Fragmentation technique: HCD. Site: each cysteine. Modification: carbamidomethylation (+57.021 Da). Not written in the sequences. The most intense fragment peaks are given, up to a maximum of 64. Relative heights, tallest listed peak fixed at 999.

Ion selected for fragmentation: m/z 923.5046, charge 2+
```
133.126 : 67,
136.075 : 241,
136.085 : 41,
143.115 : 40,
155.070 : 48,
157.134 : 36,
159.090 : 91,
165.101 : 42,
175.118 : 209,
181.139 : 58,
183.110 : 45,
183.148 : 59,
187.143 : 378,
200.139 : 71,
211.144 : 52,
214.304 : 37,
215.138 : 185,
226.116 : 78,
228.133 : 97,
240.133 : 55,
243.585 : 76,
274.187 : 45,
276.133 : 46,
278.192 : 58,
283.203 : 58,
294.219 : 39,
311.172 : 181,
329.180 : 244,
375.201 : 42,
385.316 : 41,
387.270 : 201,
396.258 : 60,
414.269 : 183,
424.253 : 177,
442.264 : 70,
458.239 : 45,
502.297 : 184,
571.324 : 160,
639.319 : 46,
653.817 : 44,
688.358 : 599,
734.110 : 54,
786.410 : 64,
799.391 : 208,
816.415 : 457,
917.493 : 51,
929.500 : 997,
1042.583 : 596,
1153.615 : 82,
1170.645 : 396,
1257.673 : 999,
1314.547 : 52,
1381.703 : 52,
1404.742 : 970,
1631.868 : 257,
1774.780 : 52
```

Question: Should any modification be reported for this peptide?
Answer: No modifications to list.

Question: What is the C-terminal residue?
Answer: R = arginine.

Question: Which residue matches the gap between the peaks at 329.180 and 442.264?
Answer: Gap: 113.084 | Match: leucine or isoleucine (L/I) | Residue mass: 113.084

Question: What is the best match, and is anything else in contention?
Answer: {"TLGGLFSQILQGEDIVR": 0.99}

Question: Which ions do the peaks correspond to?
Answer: {"y1": 175.118, "y2": 274.187, "y3": 387.270, "y4": 502.297, "y6": 688.358, "y7": 816.415, "y8": 929.500, "y9": 1042.583, "y10": 1170.645, "y11": 1257.673, "y12": 1404.742, "y15": 1631.868, "b2": 215.138, "b4": 329.180, "b5": 442.264, "y7-NH3": 799.391, "y10-NH3": 1153.615, "b4-H2O": 311.172, "b5-H2O": 424.253, "b6-H2O": 571.324, "b8-H2O": 786.410, "a2": 187.143, "a5": 414.269, "int(LGG)": 228.133, "int(GGLF)": 375.201}

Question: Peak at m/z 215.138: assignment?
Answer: The ion at m/z 215.138 is b2, corresponding to the first 2 residues (TL), charge 1+.

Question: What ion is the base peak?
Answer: m/z 1257.673 = y11; the last 11 residues (SQILQGEDIVR), charge 1+.